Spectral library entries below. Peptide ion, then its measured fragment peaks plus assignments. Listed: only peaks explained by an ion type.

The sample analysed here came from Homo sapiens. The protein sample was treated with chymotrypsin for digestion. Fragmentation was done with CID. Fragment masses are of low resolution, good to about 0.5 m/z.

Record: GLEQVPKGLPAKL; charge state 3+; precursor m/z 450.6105
143.2 6 a2
171.0 7 b2
300.2 1 b3
412.4 6 y8++
428.2 13 y4
429.3 2 y4 13C
444.8 2 p-H2O+++
526.0 12 y10++
581.5 9 y11-H2O++
590.5 100 y11++
Match confidence: 99%